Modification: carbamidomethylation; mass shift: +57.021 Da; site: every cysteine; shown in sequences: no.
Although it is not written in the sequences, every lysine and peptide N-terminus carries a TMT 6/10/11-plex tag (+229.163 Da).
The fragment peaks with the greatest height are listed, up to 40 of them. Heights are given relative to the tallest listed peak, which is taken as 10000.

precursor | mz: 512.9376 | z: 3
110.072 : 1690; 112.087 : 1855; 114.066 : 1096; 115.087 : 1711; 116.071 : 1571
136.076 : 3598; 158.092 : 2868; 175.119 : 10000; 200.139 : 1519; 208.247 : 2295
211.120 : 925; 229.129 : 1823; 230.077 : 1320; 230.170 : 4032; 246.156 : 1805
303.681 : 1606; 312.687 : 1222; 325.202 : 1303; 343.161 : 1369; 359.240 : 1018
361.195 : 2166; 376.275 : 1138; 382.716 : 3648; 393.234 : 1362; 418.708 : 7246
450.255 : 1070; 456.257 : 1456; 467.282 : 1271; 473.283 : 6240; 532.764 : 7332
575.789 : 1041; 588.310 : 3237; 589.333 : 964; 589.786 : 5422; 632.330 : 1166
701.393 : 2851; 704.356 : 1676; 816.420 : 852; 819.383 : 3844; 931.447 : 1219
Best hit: YGRDDIDNIAR - 99%
Elemental formula: C62[13C]4H106N19[15N]O22
Calculated mass: 1535.7895 Da
Cleavages seen: 10 of 10
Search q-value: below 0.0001
Protein: SWI/SNF-related matrix-associated actin-dependent regulator of chromatin subfamily A member 1 (SMARCA1, P28370)
Residues: 863-873
Residues whose order the peaks leave open: none
Marked peaks: 175.119 = y1 | 246.156 = y2 | 359.240 = y3 | 473.283 = y4 | 588.310 = y5 | 701.393 = y6 | 816.420 = y7 | 931.447 = y8 | 393.234 = b1 | 450.255 = b2 | 303.681 = b3^2 | 361.195 = b4^2 | 418.708 = b5^2 | 532.764 = b7^2 | 589.786 = b8^2 | 158.092 = y1-17 | 229.129 = y2-17 | 456.257 = y4-17 | 589.333 = b3-17 | 704.356 = b4-17 | 819.383 = b5-17 | 230.077 = int(DN) | 343.161 = int(IDN) | 112.087 = R-17 immonium | 136.076 = Y immonium | 230.170 = whole tag

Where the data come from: Organism of origin: Homo sapiens. Experimental condition: run type: fraction series; material: cells; fraction: 2. Proteins were subjected to digestion with trypsin. Measured on Q Exactive HF (HCD).